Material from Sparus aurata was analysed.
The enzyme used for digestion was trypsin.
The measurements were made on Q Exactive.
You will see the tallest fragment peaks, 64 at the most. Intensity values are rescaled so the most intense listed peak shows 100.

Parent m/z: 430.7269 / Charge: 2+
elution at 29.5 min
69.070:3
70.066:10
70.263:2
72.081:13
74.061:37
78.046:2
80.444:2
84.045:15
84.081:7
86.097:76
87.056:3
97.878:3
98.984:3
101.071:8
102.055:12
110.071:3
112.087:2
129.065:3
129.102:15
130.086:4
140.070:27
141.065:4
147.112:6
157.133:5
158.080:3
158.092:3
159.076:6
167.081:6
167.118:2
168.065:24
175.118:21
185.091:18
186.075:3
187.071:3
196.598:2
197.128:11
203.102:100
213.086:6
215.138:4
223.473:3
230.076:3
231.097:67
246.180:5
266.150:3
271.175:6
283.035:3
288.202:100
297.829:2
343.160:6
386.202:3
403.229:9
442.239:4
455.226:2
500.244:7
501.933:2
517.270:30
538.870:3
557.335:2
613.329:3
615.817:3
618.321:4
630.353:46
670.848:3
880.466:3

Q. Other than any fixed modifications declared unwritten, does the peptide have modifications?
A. No reportable modification.

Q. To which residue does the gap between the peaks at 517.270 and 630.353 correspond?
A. The peaks are 113.083 apart, matching leucine or isoleucine (L/I) with residue mass 113.084.

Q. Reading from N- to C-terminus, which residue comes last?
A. Residue: arginine (R).

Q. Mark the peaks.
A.
175.118: y1
288.202: y2
403.229: y3
517.270: y4
630.353: y5
231.097: b2
158.092: y1-NH3
271.175: y2-NH3
386.202: y3-NH3
500.244: y4-NH3
613.329: y5-NH3
213.086: b2-H2O
74.061: a1
203.102: a2
230.076: int. ND
343.160: int. IND
84.045: immonium E-H2O
86.097: immonium L/I
87.056: immonium N
102.055: immonium E
112.087: immonium R-NH3

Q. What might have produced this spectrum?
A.
  TEINDLR 99%

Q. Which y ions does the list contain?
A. y1, y2, y3, y4 and y5.